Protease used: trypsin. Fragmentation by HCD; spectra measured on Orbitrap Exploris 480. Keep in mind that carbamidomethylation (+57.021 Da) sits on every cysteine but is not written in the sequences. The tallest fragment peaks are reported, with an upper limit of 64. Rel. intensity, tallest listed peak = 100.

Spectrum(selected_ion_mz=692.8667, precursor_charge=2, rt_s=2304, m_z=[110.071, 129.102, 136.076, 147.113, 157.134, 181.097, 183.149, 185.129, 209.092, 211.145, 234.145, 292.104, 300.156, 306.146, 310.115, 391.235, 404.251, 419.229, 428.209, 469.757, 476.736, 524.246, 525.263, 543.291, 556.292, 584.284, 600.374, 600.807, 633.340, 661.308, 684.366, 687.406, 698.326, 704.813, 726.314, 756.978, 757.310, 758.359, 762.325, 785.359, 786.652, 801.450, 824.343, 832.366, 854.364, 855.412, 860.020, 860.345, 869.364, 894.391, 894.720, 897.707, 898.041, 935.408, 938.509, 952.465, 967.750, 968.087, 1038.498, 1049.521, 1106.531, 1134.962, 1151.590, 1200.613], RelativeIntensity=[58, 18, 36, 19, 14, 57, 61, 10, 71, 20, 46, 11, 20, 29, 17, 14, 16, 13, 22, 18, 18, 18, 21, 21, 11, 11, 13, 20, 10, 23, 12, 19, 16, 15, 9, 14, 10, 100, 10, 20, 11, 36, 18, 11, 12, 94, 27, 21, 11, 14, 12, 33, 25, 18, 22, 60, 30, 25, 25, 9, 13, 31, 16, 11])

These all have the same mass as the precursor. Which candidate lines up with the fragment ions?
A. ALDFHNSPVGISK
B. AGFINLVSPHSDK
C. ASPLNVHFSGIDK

Option A. Number of matched b and y ions: 18 for A, 1 for B and 1 for C.

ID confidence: confident, 99%
Matched peaks: 147.113 = y1 +K; 234.145 = y2 +S; 404.251 = y4 +GI; 600.374 = y6 +PV; 687.406 = y7 +S; 801.450 = y8 +N; 938.509 = y9 +H; 469.757 = y9^2; 543.291 = y10^2 +F; 1200.613 = y11 +D; 600.807 = y11^2; 185.129 = b2 +AL; 300.156 = b3 +D; 584.284 = b5 +FH; 698.326 = b6 +N; 785.359 = b7 +S; 1038.498 = b10 +PVG; 1151.590 = b11 +I; 129.102 = y1-H2O; 157.134 = a2; 556.292 = a5; 110.071 = imm(H)